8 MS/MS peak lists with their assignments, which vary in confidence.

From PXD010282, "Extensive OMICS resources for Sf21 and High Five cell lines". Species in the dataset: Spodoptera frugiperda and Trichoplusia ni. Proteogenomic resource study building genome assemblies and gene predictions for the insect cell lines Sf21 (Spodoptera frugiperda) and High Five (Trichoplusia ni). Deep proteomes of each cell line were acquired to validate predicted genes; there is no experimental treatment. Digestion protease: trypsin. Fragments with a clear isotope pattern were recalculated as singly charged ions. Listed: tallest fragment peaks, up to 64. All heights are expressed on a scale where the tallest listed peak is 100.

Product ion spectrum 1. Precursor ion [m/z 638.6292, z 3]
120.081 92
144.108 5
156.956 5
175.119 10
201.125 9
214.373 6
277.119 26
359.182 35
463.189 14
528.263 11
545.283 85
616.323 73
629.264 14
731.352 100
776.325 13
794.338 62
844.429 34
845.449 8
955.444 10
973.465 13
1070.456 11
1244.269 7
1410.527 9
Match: VM(+15.99)ESPSFFELDAPAW(+15.99)R
P(correct): 60%
Other candidates: VM(+15.99)ESPSFFELDAP(+15.99)AWR (prob. 15%); something else (prob. 25%)
Observed mass: 1912.866 Da
Fragment assignments (first sequence): y6 (731.352); immonium F (120.081); y4 (545.283); y5 (616.323); b7 (794.338); y2-H2O (359.182); y7 (844.429); internal FE (277.119); b6-H2O (629.264); b4 (463.189); b7-H2O (776.325); y8 (973.465); y4-NH3 (528.263); b9 (1070.456); y1 (175.119)

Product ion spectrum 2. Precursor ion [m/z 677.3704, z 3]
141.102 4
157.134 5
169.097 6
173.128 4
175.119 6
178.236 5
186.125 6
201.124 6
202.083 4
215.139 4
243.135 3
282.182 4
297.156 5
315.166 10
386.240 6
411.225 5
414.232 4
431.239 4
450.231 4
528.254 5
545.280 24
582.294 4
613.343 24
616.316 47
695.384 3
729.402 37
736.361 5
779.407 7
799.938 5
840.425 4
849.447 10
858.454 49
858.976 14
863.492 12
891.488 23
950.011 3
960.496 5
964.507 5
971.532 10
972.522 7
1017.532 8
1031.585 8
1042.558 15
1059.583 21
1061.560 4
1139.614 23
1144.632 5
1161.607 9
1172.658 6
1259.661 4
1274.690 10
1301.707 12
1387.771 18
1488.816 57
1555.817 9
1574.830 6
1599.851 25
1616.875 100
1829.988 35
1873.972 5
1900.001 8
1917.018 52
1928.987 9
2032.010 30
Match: unidentified
Observed mass: 2029.089 Da

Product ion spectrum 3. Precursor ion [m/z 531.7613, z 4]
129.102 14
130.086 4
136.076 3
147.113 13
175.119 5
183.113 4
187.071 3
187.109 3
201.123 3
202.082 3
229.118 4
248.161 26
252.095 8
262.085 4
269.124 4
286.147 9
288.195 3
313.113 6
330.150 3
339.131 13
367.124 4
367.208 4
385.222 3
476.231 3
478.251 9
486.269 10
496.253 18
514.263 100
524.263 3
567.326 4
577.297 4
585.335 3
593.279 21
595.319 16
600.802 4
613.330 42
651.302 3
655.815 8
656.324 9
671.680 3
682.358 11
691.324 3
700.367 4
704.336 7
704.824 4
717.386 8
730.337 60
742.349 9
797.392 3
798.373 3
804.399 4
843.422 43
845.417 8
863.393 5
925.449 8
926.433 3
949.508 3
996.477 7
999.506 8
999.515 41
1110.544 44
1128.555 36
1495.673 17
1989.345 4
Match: ERVEVSNQ(-17.03)AEGVLHDTETK
P(correct): 40%
Other candidates: ERVEVSN(-17.03)QAEGVLHDTETK (prob. 35%); something else (prob. 25%)
Observed mass: 2123.016 Da
Fragment assignments (first sequence): b4 (514.263); y6 (730.337); y10-H2O (1110.544); y7 (843.422); b5 (613.330); y9 (999.515); y10 (1128.555); y2 (248.161); y5 (593.279); b4-H2O (496.253); b5-H2O (595.319); y1-H2O (129.102); y1 (147.113); b6-H2O (682.358); a4 (486.269); y4 (478.251); y12^2 (655.815); b9 (996.477); internal SNQ(-17.03) (313.113); b6 (700.367); b2-NH3 (269.124); b3-H2O (367.208); y1-NH3 (130.086); internal VE (229.118); internal VS (187.109); internal EG (187.071); a5 (585.335); internal VE-CO (201.123); b3 (385.222); internal SN (202.082)

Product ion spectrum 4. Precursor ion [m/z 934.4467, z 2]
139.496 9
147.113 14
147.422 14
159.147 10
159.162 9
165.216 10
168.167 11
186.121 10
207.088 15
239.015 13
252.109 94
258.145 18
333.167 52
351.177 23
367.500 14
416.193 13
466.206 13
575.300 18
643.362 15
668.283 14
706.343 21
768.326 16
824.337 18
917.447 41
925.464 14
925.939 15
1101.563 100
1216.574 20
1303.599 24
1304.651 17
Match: HNVDVSN(+0.98)GPLQMGLEEK
P(correct): 98%
Other candidates: none
Share of listed intensity explained: 64%; Organism: Trichoplusia ni; Observed mass: 1866.879 Da; Residues the ladder does not order: H1-N2, P9-Q11, G13-E16
Fragment assignments: y10 (1101.563); b2 (252.109); b3-H2O (333.167); y12 (1303.599); b3 (351.177); y6 (706.343); y11 (1216.574); b8 (824.337); y2-H2O (258.145); y5 (575.300); precursor-NH3^2 (925.939); y1 (147.113); b4 (466.206)

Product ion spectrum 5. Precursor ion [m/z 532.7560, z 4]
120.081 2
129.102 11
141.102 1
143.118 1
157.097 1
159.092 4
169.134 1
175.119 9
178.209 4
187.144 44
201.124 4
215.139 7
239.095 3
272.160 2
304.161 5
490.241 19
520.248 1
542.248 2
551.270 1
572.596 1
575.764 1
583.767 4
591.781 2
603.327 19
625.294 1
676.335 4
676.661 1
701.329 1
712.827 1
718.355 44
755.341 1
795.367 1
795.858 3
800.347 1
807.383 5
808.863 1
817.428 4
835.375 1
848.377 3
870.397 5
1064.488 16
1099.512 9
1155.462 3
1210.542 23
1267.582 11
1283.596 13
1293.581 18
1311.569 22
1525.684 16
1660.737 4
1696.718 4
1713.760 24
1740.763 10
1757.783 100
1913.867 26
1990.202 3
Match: TLGVPAQETFQTVDLWER, carrying a calcium ion in place of two protons (+37.947 Da) at an undetermined site
P(correct): 90%
Other candidates: none
Observed mass: 2126.995 Da
Fragment assignments: y14 (1757.783); a2 (187.144); y5 (718.355); y16 (1913.867); b11 (1210.542); y3 (490.241); y4 (603.327); b12-H2O (1293.581); b14 (1525.684); internal GV-CO (129.102); y14-NH3 (1740.763); y1 (175.119); b2 (215.139); y2 (304.161); y14-H2O^2 (870.397); internal TV (201.124); y13 (1660.737); y6 (817.428); immonium W (159.092); immonium F (120.081); b3 (272.160); y5-NH3 (701.329); internal GV (157.097)

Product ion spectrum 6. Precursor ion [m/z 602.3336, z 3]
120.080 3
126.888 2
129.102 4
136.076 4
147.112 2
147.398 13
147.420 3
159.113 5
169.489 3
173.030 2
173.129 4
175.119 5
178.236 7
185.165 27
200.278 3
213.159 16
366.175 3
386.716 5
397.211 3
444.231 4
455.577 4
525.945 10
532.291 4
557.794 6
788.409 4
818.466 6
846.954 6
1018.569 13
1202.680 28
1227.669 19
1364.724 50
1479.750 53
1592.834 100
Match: LVIDHIQVN(+0.98)RAPC(+57.02)LR
P(correct): 98%
Other candidates: none
Share of listed intensity explained: 69%; Observed mass: 1803.979 Da; Residues the ladder does not order: L1-V2, Q7-V8, R10-L14
Fragment assignments: y13 (1592.834); y12 (1479.750); y11 (1364.724); a2 (185.165); y10 (1227.669); b2 (213.159); y9^2 (557.794); y6^2 (386.716); y1 (175.119); y13-NH3^2 (788.409); y7^2 (444.231)

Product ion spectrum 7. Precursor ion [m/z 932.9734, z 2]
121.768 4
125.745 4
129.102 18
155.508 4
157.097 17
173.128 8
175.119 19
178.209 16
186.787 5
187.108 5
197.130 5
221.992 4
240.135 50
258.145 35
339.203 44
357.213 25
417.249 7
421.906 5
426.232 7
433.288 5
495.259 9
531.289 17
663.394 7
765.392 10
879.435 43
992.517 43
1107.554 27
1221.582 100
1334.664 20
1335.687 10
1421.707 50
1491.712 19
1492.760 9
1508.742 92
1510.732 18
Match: (+43.01)-ITVSSINDINSFNLER
P(correct): 90%
Other candidates: none
Share of listed intensity explained: 85%; Observed mass: 1863.932 Da; Residues the ladder does not order: S5-I6, S11-F12, L14-E15
Fragment assignments: y10 (1221.582); y13 (1508.742); y12 (1421.707); b2-H2O (240.135); b3-H2O (339.203); y7 (879.435); y8 (992.517); b2 (258.145); y9 (1107.554); b3 (357.213); b12 (1334.664); y13-NH3 (1491.712); y1 (175.119); a1 (129.102); b1 (157.097); y4 (531.289); y6 (765.392); b4-H2O (426.232); y3 (417.249); internal VS (187.108)

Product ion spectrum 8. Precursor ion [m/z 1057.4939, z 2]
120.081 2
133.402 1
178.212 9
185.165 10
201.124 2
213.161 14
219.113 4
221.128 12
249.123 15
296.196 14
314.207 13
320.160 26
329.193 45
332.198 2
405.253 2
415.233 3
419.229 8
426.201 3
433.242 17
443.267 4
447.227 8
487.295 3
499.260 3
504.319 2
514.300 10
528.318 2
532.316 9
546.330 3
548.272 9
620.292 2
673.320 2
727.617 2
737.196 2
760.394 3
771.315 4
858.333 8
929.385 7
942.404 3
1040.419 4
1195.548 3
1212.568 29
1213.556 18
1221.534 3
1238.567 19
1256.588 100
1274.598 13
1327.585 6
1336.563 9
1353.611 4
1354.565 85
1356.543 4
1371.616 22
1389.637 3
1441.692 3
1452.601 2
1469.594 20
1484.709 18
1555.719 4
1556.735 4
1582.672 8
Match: LVTFALDPAEQASSSTS(+79.97)PGR
P(correct): 90%
Other candidates: none
Share of listed intensity explained: 77%; Organism: Trichoplusia ni; Observed mass: 2112.973 Da; Residues the ladder does not order: L1-V2, F4-A5, P8-Q11, S14-S17, P18-R20
Fragment assignments: y13-H3PO4 (1256.588); y13 (1354.565); y3 (329.193); internal TFA (320.160); y14-H3PO4 (1371.616); y14 (1469.594); y15-H3PO4 (1484.709); internal TFAL (433.242); internal TF (249.123); b3-H2O (296.196); b2 (213.161); b3 (314.207); internal TF-CO (221.128); a2 (185.165); b5-H2O (514.300); b5 (532.316); y13-H2O (1336.563); internal FALD (447.227); internal VTFA (419.229); y8 (858.333); y15 (1582.672); y9 (929.385); y7 (771.315); y10-NH3 (1040.419); internal FA (219.113); b4-H2O (443.267); y16-H3PO4 (1555.719); internal PAEQ (426.201); y5-H3PO4 (499.260); y18-H2O^2 (942.404); a5 (504.319); internal VT (201.124); internal FAL (332.198); y7-H3PO4 (673.320); immonium F (120.081)